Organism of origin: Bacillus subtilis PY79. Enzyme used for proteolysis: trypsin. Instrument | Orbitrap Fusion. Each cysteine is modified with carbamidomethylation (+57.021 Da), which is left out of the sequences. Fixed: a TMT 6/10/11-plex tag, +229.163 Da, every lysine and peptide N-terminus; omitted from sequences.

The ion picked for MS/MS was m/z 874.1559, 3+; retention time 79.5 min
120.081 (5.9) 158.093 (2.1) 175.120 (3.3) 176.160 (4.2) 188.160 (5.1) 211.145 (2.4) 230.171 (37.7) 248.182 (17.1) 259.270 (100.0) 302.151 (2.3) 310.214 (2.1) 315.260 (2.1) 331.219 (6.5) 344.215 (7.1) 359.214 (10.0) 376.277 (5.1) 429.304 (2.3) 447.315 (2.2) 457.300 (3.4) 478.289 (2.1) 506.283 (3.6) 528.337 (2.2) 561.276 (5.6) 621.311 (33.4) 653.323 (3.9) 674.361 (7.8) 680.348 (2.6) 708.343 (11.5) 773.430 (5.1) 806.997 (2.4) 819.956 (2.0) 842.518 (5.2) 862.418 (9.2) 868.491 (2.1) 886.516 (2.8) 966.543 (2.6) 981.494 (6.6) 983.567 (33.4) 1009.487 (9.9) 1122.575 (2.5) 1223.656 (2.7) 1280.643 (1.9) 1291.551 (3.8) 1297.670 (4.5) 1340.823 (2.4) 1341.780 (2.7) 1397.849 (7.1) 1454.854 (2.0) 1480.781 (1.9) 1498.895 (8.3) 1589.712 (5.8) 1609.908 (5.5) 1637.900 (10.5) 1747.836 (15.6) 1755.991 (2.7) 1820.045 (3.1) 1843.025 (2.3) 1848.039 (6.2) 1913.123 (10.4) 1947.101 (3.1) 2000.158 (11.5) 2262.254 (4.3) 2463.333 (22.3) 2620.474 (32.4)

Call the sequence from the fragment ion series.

Precursor m/z 874.1559, charge 3+, neutral mass 2619.446 Da.

y ions, from the C-terminus, starting at water plus a proton (19.018):
y1 175.120: +156.102 = R
y(n) 561.276: +386.156 = a gap of unknown composition
y(n) 674.361: +113.085 = L/I
y(n) 773.430: +99.069 = V
y(n) 886.516: +113.086 = L/I
y(n) 983.567: +97.051 = P
y(n) 1340.823: +357.256 = K(+229.16)
y(n) 1397.849: +57.026 = G
y(n) 1498.895: +101.046 = T
y(n) 1913.123: +414.228 = a gap of unknown composition
y(n) 2000.158: +87.035 = S
y(n) 2262.254: +262.096 = a mass that would fit D + F, or M + M
What remains between the final y ion and the whole peptide (MH+)? 358.20 = E with the terminal +229.16

Beginning at a proton (1.007), read the b ions from the N-terminus:
b1 359.214: +358.207 = E with the terminal +229.16
b2 506.283: +147.069 = F
b3 621.311: +115.028 = D
b4 708.343: +87.032 = S
b6 862.418: +154.075 = a mass that would fit G + P
b7 1009.487: +147.069 = F
b8 1122.575: +113.088 = L/I
b10 1280.643: +158.068 = a mass that would fit A + S, or G + T
b11 1637.900: +357.257 = K(+229.16)
b13 1848.039: +210.139 = a mass that would fit L/I + P
b14 1947.101: +99.062 = V

So far the sequence reads EFDS[gap 154.075]FLTGKPLVL[gap 386.156]R, with masses in place of the unread parts. Any L could be I.

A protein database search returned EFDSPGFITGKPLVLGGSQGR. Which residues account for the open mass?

154.075 = PG (calculated 154.074)
386.156 = GGSQG (calculated 386.155)
Calculated mass 2619.443 Da; observed 2619.446 Da.

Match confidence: secure, 99%
Peak assignments: 175.12 y1 | 561.28 y6 | 674.36 y7 | 773.43 y8 | 886.52 y9 | 983.57 y10 | 1340.82 y11 | 1397.85 y12 | 1498.90 y13 | 1913.12 y17 | 2000.16 y18 | 2262.25 y20 | 359.21 b1 | 506.28 b2 | 621.31 b3 | 708.34 b4 | 862.42 b6 | 1009.49 b7 | 1122.58 b8 | 1280.64 b10 | 1637.90 b11 | 1848.04 b13 | 1947.10 b14 | 158.09 y1-NH3 | 966.54 y10-NH3 | 331.22 a1 | 478.29 a2 | 680.35 a4 | 981.49 a7 | 1609.91 a11 | 1820.05 a13 | 868.49 p-NH3^3 | 2620.47 p | 211.15 int PL | 302.15 int PGF | 310.21 int PLV | 120.08 imm(F) | 230.17 whole tag